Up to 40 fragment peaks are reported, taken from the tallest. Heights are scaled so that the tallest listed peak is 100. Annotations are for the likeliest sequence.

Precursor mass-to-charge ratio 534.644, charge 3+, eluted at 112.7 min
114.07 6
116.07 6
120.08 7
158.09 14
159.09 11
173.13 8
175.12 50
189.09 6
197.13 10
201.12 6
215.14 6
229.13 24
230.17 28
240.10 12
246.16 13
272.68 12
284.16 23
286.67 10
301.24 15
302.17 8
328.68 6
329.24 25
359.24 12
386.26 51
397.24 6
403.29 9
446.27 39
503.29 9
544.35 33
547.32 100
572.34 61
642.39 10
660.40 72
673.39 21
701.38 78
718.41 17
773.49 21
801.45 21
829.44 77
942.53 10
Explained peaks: y1 175.12 | y2 246.16 | y3 359.24 | y4 446.27 | y5 547.32 | y6 660.40 | y7 773.49 | b1 329.24 | b2 386.26 | b3 572.34 | b4 701.38 | b5 829.44 | b6 942.53 | y1-NH3 158.09 | y2-NH3 229.13 | y6-H2O 642.39 | a1 301.24 | a3 544.35 | a4 673.39 | a5 801.45 | internal SI-CO 173.13 | internal TS 189.09 | internal LT-H2O 197.13 | internal SI 201.12 | internal LT 215.14 | internal LTS-H2O 284.16 | internal LTS 302.17 | imm(W) 159.09 | cleaved tag 230.17
Top candidate: (+229.16)-VGWEQLLTSIAR (very strong, 99%)
Bond coverage: 11 of 11 | Source protein: Actinin alpha 3 (ACTN3, E7D103) | Taxon: Equus caballus | Precursor neutral mass: 1600.910 Da

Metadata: In terms of species, the sample is from Equus caballus. Experimental condition: strain: Thoroughbred; material: gluteus medius muscle; mixed groups: 5 RER-susceptible and 5 control horses in one TMT11 multiplex. The peptides come from proteins digested with trypsin. The instrument in this experiment was Q Exactive HF.